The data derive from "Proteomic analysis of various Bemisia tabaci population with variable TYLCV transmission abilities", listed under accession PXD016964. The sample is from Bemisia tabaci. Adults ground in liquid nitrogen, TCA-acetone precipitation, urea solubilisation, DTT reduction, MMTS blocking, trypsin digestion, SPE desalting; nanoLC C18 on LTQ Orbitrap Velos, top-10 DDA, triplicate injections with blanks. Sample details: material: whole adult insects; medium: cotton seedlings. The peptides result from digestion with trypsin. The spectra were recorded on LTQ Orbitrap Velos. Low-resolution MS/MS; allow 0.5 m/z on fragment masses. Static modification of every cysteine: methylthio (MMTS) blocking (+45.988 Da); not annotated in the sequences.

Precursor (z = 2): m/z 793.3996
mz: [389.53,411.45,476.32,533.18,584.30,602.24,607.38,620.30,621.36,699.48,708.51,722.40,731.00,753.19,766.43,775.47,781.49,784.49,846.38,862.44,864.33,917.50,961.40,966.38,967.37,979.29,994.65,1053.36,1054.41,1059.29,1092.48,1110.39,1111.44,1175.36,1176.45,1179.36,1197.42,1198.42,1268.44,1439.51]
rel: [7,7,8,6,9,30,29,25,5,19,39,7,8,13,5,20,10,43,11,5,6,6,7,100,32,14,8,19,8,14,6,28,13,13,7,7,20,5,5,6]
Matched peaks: y5+ (607.38) | y6+ +D (722.40) | y8+ +PF (966.38) | y9+ +S (1053.36) | y10+ +G (1110.39) | y11+ +S (1197.42) | y12+ +A (1268.44) | y13++ +F (708.51) | b5+ (476.32) | b6+ +G (533.18) | b7+ +S (620.30) | b9+ +PF (864.33) | b10+ +D (979.29) | b12+ +PV (1175.36) | b14+ +TY (1439.51) | y10-H2O+ (1092.48) | y11-H2O+ (1179.36) | b7-H2O+ (602.24) | b9-H2O+ (846.38) | b10-H2O+ (961.40) | p-H2O++ (784.49) | b7+ isotope (621.36) | y8+ isotope (967.37) | y9+ isotope (1054.41) | y10+ isotope (1111.44) | b12+ isotope (1176.45) | y11+ isotope (1198.42)
Match: AVFASGSPFDPVTYK
Probability: 99%
Modified residues: none | Molecular formula: C75H108N16O22 | Error: +1.4 ppm | Bond coverage: 10 of 14 | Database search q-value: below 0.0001 | Protein match: Malic enzyme (BEMITA_LOCUS8303, A0A9P0F2S2) | Protein positions: 437-451 | Residues the ladder does not order: A1-V2, P8-F9, P11-V12, T13-Y14